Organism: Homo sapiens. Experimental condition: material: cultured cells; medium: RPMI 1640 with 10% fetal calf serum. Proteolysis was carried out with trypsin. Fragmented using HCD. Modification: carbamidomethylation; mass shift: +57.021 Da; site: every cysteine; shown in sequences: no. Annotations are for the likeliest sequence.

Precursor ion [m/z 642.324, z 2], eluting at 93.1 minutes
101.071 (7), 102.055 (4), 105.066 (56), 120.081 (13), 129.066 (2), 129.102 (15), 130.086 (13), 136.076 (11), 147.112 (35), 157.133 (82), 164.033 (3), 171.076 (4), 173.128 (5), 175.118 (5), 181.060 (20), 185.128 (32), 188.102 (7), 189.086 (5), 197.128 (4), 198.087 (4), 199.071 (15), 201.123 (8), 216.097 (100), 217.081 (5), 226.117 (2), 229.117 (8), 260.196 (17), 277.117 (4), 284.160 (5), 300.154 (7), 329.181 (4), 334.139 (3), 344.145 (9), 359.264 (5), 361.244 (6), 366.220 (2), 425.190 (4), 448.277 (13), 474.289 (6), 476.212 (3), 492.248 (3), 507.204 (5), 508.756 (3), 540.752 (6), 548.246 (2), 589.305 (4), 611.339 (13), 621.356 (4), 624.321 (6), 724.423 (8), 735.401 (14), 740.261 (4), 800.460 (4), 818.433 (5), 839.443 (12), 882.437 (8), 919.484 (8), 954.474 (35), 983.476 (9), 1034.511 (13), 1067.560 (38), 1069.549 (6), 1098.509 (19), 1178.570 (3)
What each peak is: 216.097: b2, 1067.560: y9, 954.474: y8, 147.112: y1, 260.196: y2, 129.102: y1-H2O, 199.071: b2-NH3, 448.277: y4, 130.086: y1-NH3, 611.339: y5, 839.443: y7, 136.076: Y immonium, 344.145: int. IDD, 229.117: int. ID, 201.123: int. ID-CO, 724.423: y6, 101.071: Q immonium, 188.102: a2, 361.244: y3, 189.086: int. ST, 507.204: int. DDLY, 329.181: b3, 589.305: y10-H2O^2, 171.076: int. ST-H2O, 198.087: b2-H2O
Plausible peptides:
- SQIDDLYSTIK isolated at M+1 - 90%
PTMs: none | Elemental formula: C56H91N13O21 | Theoretical neutral mass: 1281.6452 Da | Explained intensity: 50% | Taxon: Homo sapiens | Order not shown by the fragments: S1-Q2